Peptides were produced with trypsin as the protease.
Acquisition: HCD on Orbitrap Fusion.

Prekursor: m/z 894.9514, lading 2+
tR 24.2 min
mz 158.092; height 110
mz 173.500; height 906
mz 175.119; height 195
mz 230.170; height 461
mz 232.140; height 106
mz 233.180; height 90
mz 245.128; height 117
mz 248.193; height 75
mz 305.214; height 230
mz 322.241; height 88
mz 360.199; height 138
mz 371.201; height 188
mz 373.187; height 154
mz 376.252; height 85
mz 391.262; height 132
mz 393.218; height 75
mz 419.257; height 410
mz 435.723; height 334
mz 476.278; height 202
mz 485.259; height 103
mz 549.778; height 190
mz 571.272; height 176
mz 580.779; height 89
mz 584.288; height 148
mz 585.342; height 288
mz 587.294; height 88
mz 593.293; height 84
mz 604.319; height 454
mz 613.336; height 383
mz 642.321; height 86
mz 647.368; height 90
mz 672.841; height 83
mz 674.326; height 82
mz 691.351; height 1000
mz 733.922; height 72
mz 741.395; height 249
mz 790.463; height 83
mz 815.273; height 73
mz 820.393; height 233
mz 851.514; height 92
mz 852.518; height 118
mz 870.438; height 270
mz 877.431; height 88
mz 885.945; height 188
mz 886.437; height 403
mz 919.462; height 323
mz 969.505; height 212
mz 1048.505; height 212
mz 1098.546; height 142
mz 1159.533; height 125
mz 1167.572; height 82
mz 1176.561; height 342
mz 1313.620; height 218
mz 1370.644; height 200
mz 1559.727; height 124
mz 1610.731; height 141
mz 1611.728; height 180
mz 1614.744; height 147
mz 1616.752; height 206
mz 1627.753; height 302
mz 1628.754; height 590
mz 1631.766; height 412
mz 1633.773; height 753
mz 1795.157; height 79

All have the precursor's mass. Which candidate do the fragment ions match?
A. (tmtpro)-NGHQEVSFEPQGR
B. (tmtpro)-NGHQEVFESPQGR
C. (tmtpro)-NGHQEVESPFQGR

C
b and y ions with a match: 16 for A, 16 for B and 21 for C.

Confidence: firm
Peak labels: y1 = 175.12; y2 = 232.14; y3 = 360.20; y5 = 604.32; y6 = 691.35; y7 = 820.39; y8 = 919.46; y9 = 1048.51; y10 = 1176.56; y11 = 1313.62; y12 = 1370.64; b1 = 419.26; b2 = 476.28; b3 = 613.34; b4 = 741.40; b5 = 870.44; b6 = 969.51; b6++ = 485.26; b7 = 1098.55; b7++ = 549.78; b8++ = 593.29; y1-NH3 = 158.09; y5-NH3 = 587.29; y6-NH3 = 674.33; y10-NH3 = 1159.53; b8-H2O = 1167.57; b8-H2O++ = 584.29; a1 = 391.26; a3 = 585.34; parent-H2O++ = 885.95; parent-NH3++ = 886.44; internal-PF = 245.13; internal-PFQ = 373.19; whole tag = 305.21